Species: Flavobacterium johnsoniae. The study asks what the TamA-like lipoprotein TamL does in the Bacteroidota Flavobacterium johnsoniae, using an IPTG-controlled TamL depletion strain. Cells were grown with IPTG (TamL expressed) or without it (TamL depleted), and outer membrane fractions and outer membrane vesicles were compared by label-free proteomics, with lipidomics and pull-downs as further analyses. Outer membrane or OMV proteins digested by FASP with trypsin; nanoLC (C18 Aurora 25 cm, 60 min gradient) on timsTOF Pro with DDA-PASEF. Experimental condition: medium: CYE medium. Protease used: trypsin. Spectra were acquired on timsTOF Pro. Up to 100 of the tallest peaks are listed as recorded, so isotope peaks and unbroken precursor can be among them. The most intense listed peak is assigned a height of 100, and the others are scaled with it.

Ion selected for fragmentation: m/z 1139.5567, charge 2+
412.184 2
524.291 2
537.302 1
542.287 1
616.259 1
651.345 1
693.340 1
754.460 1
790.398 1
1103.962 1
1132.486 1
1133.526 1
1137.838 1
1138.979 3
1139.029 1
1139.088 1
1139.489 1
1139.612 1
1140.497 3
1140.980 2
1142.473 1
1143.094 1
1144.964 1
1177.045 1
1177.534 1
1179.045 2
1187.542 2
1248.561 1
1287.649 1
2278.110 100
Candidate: NADKLVINYDNEVPEFNQR, probability 0.60
Measured neutral mass: 2277.099 Da
Peaks accounted for: 693.340 is y5+; 790.398 is y6+; 542.287 is b5+; 754.460 is b7+; 412.184 is b4-NH3+; 524.291 is b5-H2O+; 2278.110 is precursor+